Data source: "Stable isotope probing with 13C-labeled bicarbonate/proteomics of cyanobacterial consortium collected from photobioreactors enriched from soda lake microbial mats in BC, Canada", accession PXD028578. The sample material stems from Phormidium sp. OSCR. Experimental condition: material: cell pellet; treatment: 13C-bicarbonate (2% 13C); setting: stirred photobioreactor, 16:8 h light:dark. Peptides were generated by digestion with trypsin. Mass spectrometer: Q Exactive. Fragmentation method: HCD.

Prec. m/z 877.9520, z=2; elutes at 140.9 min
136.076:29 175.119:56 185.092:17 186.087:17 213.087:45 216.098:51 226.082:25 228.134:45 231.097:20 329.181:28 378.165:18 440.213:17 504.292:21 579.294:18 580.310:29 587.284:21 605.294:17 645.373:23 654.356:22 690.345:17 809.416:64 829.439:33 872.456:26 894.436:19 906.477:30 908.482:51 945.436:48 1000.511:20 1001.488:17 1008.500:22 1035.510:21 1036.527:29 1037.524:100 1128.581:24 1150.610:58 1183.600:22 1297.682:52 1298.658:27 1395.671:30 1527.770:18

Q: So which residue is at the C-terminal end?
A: Lysine, symbol K.

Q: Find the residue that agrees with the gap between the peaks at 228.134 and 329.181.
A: gap=101.047; residue=threonine (T); residue mass=101.048

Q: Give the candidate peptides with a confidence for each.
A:
#1 INTEFIEVTQGNYVK (0.99)

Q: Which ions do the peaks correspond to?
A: Y immonium = 136.076; internal-QG = 186.087; internal-TE-H2O = 213.087; internal-NT = 216.098; b2 = 228.134; internal-TE = 231.097; b3 = 329.181; internal-TEF = 378.165; b4-H2O = 440.213; y5 = 580.310; b5-H2O = 587.284; b5 = 605.294; y7 = 809.416; y8 = 908.482; y9 = 1037.524; y10 = 1150.610; y11 = 1297.682; y13 = 1527.770